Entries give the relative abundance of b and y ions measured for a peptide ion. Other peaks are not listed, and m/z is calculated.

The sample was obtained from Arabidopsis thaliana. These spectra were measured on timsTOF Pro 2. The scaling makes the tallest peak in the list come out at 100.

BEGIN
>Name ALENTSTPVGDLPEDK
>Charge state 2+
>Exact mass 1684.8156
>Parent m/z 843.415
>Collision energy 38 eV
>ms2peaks
314.171: 47 <b3>
488.235: 56 <y4>
529.262: 49 <b5>
601.319: 100 <y5>
717.341: 53 <b7>
773.368: 37 <y7>
872.436: 16 <y8>
913.463: 37 <b9>
969.489: 38 <y9>
970.484: 38 <b10>
1070.536: 26 <y10>
1085.511: 25 <b11>
1157.568: 53 <y11>
1198.595: 30 <b12>
1258.616: 18 <y12>
END

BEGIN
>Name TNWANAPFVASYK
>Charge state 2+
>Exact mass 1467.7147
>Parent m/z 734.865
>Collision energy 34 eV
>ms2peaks
310.176: 100 <y2>
397.208: 47 <y3>
402.177: 27 <b3>
468.245: 49 <y4>
473.214: 70 <b4>
567.314: 49 <y5>
658.294: 33 <b6>
811.435: 38 <y7>
882.472: 57 <y8>
996.515: 21 <y9>
1067.552: 50 <y10>
END

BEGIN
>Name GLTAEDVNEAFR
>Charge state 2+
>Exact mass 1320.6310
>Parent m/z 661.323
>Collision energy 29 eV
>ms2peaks
393.224: 100 <y3>
636.310: 66 <y5>
735.378: 63 <y6>
850.405: 67 <y7>
979.448: 63 <y8>
1000.458: 98 <b10>
1050.485: 60 <y9>
1151.533: 63 <y10>
END